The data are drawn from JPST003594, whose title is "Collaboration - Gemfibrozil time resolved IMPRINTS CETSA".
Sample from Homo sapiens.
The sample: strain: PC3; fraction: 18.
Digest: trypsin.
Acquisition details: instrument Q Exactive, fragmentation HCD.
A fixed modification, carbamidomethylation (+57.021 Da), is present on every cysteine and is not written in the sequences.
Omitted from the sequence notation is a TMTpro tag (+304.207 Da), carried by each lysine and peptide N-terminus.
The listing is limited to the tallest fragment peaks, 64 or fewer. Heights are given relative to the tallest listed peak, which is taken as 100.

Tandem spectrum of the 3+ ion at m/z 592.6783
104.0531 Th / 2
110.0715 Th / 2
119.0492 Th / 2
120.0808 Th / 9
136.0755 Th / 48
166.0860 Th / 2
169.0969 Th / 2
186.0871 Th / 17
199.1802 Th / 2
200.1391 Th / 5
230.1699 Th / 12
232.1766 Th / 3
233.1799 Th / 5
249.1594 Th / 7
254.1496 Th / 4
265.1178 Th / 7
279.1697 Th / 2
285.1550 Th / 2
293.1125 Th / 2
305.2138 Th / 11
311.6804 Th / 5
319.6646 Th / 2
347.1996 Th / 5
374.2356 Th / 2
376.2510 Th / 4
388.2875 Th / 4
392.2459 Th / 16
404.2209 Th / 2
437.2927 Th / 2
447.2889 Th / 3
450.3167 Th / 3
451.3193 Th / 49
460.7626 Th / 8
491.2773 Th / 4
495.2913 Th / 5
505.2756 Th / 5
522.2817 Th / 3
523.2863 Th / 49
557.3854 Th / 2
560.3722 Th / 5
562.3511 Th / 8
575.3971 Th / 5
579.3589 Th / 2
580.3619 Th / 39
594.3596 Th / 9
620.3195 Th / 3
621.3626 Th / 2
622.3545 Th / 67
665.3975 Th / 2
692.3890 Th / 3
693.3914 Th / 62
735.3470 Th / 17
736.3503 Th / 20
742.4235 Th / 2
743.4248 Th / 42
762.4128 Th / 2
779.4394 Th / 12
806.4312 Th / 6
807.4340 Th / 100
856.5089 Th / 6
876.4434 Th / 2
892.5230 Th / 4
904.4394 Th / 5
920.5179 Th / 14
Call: SMVANLLYEK (prob. 0.99)
Modified residues: only the fixed ones | Elemental formula: C68[13C]14H136N14[15N]4O22S | Theoretical neutral mass: 1775.0148 Da | Bonds covered: 9 of 9 | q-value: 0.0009 | Organism: Homo sapiens | Precursor neutral mass: 1775.013 Da | Peptide ends: one end was not made by the enzyme | Order taken from the database: none
Matched peaks:
Imm-M	104.0531
Imm-Y	136.0755
internal AN	186.0871
internal YE-28	265.1178
internal VAN	285.1550
internal YE	293.1125
cleaved tag	305.2138
b1	392.2459
y1	451.3193
a2	495.2913
b2-18	505.2756
b2	523.2863
y2-18	562.3511
y2	580.3619
a3	594.3596
b3	622.3545
a4	665.3975
b4	693.3914
y3	743.4248
a5	779.4394
b5	807.4340
y4	856.5089
a6	892.5230
b6	920.5179